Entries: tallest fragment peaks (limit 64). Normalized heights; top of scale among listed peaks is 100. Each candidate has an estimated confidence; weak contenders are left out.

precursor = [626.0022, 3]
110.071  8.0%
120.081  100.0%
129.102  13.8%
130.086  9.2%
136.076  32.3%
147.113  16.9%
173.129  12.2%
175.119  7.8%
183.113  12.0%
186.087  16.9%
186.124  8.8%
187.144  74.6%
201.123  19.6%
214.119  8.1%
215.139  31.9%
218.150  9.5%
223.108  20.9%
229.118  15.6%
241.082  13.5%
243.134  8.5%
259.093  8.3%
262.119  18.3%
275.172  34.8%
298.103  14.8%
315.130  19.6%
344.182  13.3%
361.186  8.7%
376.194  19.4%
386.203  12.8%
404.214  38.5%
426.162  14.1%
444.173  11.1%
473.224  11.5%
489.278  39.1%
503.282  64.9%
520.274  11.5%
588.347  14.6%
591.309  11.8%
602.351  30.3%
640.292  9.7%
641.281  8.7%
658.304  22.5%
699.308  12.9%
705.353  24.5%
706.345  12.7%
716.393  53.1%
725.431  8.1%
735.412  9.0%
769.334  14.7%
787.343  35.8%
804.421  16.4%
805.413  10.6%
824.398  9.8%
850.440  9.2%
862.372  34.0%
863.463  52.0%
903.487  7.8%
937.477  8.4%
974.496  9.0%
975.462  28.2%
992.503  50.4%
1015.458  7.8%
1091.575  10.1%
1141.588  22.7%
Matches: {"VTSRPALTEADFVISGGR": 0.90}
PTMs: none
Chemical formula: C81H134N24O27
Precursor error: -0.1 ppm
Explained intensity: 22%
Cleavages seen: 8 of 17
Precursor neutral mass: 1874.985 Da
Specificity: one end was not made by the enzyme
Fragment annotation: imm(F) = 120.081; a2 = 173.129; y1 = 175.119; b2-18 = 183.113; b2 = 201.123; b4-17^2 = 214.119; LTE internal = 344.182; y4 = 376.194; y5 = 489.278; y6 = 588.347; b7 = 725.431; y7 = 735.412; y8 = 850.440; b11 = 1141.588

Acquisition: Digest: trypsin. Instrument and fragmentation method: Orbitrap Exploris 480, HCD.